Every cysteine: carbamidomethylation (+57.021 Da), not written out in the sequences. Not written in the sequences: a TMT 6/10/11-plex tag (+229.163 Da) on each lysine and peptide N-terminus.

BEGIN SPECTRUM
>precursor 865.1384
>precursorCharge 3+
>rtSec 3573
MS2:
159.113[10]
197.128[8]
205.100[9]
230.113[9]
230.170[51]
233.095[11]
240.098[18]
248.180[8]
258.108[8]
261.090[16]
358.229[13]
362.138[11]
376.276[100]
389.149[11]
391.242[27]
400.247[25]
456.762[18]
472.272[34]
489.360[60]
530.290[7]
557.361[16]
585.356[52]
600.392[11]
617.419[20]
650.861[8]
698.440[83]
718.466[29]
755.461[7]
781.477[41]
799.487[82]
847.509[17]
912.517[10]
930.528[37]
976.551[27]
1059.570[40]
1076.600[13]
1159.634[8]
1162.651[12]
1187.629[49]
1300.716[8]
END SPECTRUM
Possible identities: {"QNLLTMEQIMSVEETQIK": "very strong, 99%"}
Mods: only the fixed ones | Elemental formula: C106[13C]8H195N25[15N]2O36S2 | Precursor mass error: +1.0 ppm | Backbone bonds with an ion: 16 of 17 | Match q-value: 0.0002
Peak annotations:
205.100 → internal-TM-CO
230.113 → internal-TQ
230.170 → tag ion
233.095 → internal-TM
240.098 → internal-EQ-H2O
258.108 → internal-EQ
261.090 → internal-ME
358.229 → b_1
362.138 → internal-TME
376.276 → y_1
389.149 → internal-MEQ
472.272 → b_2
489.360 → y_2
557.361 → a_3
585.356 → b_3
600.392 → y_3-NH3
617.419 → y_3
698.440 → b_4
718.466 → y_4
781.477 → b_5-H2O
799.487 → b_5
847.509 → y_5
912.517 → b_6-H2O
930.528 → b_6
976.551 → y_6
1059.570 → b_7
1159.634 → a_8
1162.651 → y_8
1187.629 → b_8
1300.716 → b_9

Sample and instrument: Sample organism: Rattus norvegicus. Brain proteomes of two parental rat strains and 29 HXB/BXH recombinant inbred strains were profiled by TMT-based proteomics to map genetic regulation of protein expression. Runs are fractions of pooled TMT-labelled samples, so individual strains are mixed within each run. Sample conditions: material: whole brain. Proteolysis: trypsin. Precursors were fragmented using HCD; instrument: Orbitrap Fusion.